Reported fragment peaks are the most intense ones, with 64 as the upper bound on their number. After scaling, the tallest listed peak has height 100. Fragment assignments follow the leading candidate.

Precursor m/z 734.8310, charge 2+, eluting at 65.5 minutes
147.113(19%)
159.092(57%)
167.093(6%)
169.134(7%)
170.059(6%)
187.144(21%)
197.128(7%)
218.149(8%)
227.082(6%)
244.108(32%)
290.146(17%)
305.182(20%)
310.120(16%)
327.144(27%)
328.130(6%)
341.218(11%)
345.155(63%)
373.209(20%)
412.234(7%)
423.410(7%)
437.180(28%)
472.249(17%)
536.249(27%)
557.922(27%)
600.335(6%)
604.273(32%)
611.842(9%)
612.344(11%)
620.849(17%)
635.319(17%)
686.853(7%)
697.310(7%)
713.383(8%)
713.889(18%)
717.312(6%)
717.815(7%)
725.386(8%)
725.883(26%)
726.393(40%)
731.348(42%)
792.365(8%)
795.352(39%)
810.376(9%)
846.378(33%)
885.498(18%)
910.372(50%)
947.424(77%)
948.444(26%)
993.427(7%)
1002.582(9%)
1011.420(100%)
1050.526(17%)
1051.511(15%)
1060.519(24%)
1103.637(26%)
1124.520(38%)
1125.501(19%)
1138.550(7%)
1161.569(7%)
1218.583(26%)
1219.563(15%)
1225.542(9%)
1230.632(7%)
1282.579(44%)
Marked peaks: 290.146 -> y2 +RD, 437.180 -> y3 +M[Oxidation], 536.249 -> y4 +V, 635.319 -> y5 +V, 795.352 -> y6 +C[Carbamidomethyl], 910.372 -> y7 +D, 1011.420 -> y8 +T, 1124.520 -> y9 +L, 1225.542 -> y10 +T, 1282.579 -> y11 +G, 244.108 -> b2 +WG, 345.155 -> b3 +T, 472.249 -> y4-64, 731.348 -> y6-64, 846.378 -> y7-64, 947.424 -> y8-64, 993.427 -> y8-18, 604.273 -> y10-18^2, 1218.583 -> y11-64, 327.144 -> b3-18, 373.209 -> int. GTLT, 159.092 -> immonium W
Top candidate: WGTLTDC[Carbamidomethyl]VVM[Oxidation]RD (almost certain)
Molecular formula: C61H97N17O21S2 | Calculated monoisotopic mass: 1467.6486 Da | Explained intensity: 59% | Residues whose order the peaks leave open: R11-D12

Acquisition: organism=Homo sapiens. The study asks how much of the proteome change seen in cell-cycle-arrested human NB4 myeloid leukemia cells reflects arrest-specific stress rather than normal cell cycle regulation. Cells were arrested in G0/G1 by serum starvation, in S phase by hydroxyurea or in G2 by the CDK1 inhibitor RO-3306, in triplicate. Label-free proteomes were compared with each other and with an earlier elutriation dataset. Experimental condition: strain: NB4; material: cells; medium: RPMI-1640; method: label-free nanoLC-MS/MS, Q Exactive, Top10 HCD. Fragmented by HCD.